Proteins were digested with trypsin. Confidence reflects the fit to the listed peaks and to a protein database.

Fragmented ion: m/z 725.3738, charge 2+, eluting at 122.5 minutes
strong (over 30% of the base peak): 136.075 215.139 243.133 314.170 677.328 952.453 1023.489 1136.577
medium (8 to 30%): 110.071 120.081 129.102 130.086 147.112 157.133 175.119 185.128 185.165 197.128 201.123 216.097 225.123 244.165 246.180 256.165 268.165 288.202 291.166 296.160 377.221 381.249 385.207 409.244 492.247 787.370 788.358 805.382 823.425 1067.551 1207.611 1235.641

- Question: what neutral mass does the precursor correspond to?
  Take the m/z, subtract 1.00728, multiply what remains by 2, and you get 1448.733 Da.

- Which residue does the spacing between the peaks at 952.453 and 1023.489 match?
  The observed gap, 71.036, agrees with the residue mass of alanine (A), 71.037.

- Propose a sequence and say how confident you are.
  ELAIAFQGQDMVK
Estimated confidence: firm, 99%

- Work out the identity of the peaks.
  Imm-F at 120.08; y1-18 at 129.10; y1-17 at 130.09; y1 at 147.11; internal LA-28 at 157.13; internal LA at 185.13; a2 at 215.14; b2-18 at 225.12; b2 at 243.13; y2 at 246.18; internal AIA at 256.17; b3-18 at 296.16; b3 at 314.17; y3 at 377.22; b4-18 at 409.24; y4 at 492.25; y6 at 677.33; y7-18 at 787.37; y7-17 at 788.36; y7 at 805.38; y8 at 952.45; y9 at 1023.49; y10 at 1136.58; y11 at 1207.61

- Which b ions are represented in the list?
  b2 and b3.

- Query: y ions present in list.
  y1, y2, y3, y4, y6, y7, y8, y9, y10 and y11.

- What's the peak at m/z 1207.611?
  It is y11 at m/z 1207.611: the last 11 residues (AIAFQGQDMVK), charge 1+.